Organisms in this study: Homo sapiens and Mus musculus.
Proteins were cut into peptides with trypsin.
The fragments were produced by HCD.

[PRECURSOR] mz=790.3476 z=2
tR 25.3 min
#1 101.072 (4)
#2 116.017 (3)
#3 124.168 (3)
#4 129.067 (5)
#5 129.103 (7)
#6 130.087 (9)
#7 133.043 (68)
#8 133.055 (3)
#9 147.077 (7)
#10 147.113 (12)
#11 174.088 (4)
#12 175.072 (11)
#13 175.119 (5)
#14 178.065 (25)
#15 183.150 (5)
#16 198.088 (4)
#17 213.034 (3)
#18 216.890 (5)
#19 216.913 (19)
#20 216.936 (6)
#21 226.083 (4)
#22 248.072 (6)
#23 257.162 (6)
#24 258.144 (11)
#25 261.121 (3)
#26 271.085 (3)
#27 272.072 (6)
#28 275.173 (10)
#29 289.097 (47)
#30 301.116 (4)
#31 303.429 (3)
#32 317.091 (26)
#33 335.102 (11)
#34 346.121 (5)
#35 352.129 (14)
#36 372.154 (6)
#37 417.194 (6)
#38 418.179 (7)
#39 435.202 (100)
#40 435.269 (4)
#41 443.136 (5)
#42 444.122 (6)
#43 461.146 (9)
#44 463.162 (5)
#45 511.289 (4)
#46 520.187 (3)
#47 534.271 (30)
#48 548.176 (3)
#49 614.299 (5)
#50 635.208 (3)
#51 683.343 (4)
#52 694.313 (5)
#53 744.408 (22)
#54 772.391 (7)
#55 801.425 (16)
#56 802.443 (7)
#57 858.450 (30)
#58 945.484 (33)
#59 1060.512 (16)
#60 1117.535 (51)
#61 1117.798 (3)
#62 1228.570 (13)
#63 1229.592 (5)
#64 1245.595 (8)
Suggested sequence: SSC[+57.0215]QGDSGGPLVC[+57.0215]QK (secure)
PTMs: carbamidomethylation on C3 and carbamidomethylation on C13
Chemical formula: C61H102N20O25S2
Calculated mass: 1578.6766 Da
Precursor error: +2.5 ppm
Explained intensity: 77%
Backbone bonds with an ion: 12 of 14
Precursor neutral mass: 1578.681 Da
Termini: one end was not made by the enzyme
What each peak is: 101.072 = Imm-Q | 129.103 = y1-H2O | 130.087 = y1-NH3 | 133.043 = Imm-C(cam) | 147.077 = a2 | 147.113 = y1 | 175.072 = b2 | 248.072 = int SC[+57.0215] | 257.162 = y2-H2O | 258.144 = y2-NH3 | 275.173 = y2 | 289.097 = int C[+57.0215]Q | 301.116 = int QGD | 317.091 = b3-H2O | 335.102 = b3 | 346.121 = int C[+57.0215]QG | 417.194 = y3-H2O | 418.179 = y3-NH3 | 435.202 = y3 | 461.146 = int C[+57.0215]QGD | 463.162 = b4 | 520.187 = b5 | 534.271 = y4 | 614.299 = y12-H2O²⁺ | 635.208 = b6 | 694.313 = y13-H2O²⁺ | 744.408 = y6 | 801.425 = y7 | 858.450 = y8 | 945.484 = y9 | 1060.512 = y10 | 1117.535 = y11 | 1228.570 = y12-NH3 | 1245.595 = y12